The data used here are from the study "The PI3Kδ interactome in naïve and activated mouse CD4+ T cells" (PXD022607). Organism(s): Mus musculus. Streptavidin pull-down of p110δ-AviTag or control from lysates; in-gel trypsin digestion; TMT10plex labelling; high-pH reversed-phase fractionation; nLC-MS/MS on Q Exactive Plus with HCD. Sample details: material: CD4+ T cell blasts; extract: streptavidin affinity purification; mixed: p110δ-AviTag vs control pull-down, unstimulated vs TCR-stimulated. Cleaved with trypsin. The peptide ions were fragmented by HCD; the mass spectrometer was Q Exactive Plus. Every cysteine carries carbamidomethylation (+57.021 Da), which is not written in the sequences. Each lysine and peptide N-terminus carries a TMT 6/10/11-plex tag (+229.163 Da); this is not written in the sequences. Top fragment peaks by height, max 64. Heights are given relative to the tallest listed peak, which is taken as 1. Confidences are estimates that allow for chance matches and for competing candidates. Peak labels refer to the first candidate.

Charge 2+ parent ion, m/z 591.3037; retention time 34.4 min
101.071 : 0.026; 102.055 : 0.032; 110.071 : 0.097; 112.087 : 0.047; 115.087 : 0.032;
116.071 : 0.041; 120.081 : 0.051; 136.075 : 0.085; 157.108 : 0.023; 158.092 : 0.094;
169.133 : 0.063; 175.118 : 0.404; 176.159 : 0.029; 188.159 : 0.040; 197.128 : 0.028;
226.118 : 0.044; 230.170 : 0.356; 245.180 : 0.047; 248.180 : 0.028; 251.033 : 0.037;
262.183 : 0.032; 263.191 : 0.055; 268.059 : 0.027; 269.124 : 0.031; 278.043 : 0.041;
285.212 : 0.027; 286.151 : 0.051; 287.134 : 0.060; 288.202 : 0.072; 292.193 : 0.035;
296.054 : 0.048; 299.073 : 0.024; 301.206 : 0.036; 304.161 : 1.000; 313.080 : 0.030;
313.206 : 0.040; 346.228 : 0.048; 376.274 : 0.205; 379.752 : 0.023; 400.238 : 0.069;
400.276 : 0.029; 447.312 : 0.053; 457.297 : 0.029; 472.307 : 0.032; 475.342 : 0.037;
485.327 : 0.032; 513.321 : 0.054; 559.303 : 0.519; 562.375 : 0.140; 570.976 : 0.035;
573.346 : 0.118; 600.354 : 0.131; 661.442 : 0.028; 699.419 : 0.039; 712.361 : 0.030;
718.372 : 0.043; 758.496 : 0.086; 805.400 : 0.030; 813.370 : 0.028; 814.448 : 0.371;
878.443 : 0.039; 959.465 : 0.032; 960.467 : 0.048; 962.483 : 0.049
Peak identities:
- y1 +R, 175.118
- y2 +E, 304.161
- y6, 718.372
- y7 +S, 805.400
- b6, 878.443
- y1-H2O, 157.108
- y1-NH3, 158.092
- y2-H2O, 286.151
- y2-NH3, 287.134
- b2-CH4SO, 400.238
- b3-CH4SO, 513.321
- b3-H2O, 559.303
- b4-CH4SO, 600.354
- b5-CH4SO, 699.419
- b6-CH4SO, 814.448
- imm E, 102.055
- imm R-NH3, 112.087
- whole tag, 230.170
Top hit: M[+15.9949]SISVDER (prob. 98%)
Modifications: oxidation on M1; Chemical formula: C45[13C]4H85N12[15N]O18S; Monoisotopic mass: 1180.5961 Da; Error: -2.7 ppm; Matched intensity: 60%; Protein's organism: Mus musculus; Observed mass: 1180.593 Da; Stretches of unproven order: I3-D6